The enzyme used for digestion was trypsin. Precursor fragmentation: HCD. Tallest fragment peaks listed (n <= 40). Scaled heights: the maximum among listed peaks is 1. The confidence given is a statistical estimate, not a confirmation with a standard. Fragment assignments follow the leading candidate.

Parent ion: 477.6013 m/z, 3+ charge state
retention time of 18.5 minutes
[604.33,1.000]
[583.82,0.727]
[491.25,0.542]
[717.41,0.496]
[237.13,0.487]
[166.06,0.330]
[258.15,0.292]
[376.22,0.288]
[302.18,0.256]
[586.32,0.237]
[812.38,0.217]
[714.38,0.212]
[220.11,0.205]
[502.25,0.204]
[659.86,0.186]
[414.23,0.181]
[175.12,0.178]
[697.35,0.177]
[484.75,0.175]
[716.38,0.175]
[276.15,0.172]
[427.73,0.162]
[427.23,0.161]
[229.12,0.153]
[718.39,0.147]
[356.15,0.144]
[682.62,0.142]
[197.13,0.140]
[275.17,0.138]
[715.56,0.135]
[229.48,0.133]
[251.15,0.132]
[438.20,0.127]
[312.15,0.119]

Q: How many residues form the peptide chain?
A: It has 12 residues.

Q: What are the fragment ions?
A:
275.17: y2
376.22: y3
491.25: y4
604.33: y5
586.32: b5
714.38: b6
414.23: b7^2
258.15: y2-NH3
697.35: b6-NH3
229.12: internal-ID

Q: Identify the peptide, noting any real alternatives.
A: IKDTQQIIDTQK
Match confidence: 99%

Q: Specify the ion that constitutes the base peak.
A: Ion: y5. m/z: 604.33. Corresponds to the last 5 residues (IDTQK), charge 1+.

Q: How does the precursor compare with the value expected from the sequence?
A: Error in ppm: +3.1 (calculated m/z 477.5998).

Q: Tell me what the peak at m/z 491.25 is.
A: The annotation at m/z 491.25 is y4, which stands for the last 4 residues (DTQK), charge 1+.

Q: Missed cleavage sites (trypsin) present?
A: It contains 1, located after K2.